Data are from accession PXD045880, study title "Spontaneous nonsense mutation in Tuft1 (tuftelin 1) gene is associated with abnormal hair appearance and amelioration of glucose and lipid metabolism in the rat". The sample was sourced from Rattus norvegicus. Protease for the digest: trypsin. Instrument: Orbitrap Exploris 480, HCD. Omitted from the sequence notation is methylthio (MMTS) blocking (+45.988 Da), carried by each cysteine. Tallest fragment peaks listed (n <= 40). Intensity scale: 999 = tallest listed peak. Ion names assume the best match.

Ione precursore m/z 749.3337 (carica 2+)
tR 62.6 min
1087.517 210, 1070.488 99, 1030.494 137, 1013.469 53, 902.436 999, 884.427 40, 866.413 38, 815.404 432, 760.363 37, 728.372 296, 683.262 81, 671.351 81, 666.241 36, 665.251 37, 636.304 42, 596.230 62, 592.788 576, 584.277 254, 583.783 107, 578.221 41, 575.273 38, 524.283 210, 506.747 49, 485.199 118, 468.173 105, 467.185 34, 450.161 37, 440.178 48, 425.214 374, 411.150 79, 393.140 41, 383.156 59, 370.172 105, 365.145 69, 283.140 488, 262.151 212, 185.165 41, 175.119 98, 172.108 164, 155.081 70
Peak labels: 175.119 -> y1 +R | 262.151 -> y2 +S | 425.214 -> y3 +Y | 524.283 -> y4 +V | 671.351 -> y5 +F | 728.372 -> y6 +G | 815.404 -> y7 +S | 902.436 -> y8 +S | 1030.494 -> y9 +Q | 1087.517 -> y10 +G | 592.788 -> y11^2 +P | 636.304 -> y12^2 +S | 411.150 -> b4 | 468.173 -> b5 +G | 596.230 -> b6 +Q | 683.262 -> b7 +S | 884.427 -> y8-H2O | 1013.469 -> y9-NH3 | 506.747 -> y9-H2O^2 | 1070.488 -> y10-NH3 | 583.783 -> y11-H2O^2 | 584.277 -> y11-NH3^2 | 393.140 -> b4-H2O | 450.161 -> b5-H2O | 578.221 -> b6-H2O | 665.251 -> b7-H2O | 666.241 -> b7-NH3 | 383.156 -> a4 | 440.178 -> a5 | 155.081 -> internal PG | 283.140 -> internal PGQ | 370.172 -> internal SPGQ
Peptide call: (pyro)-QDSPGQSSGFVYSR
P(correct): 0.99
Mods: cyclisation to pyroglutamate on the N-terminus
Molecular formula: C64H92N18O24
Precursor mass error: -0.2 ppm
Order taken from the database: Q1-D2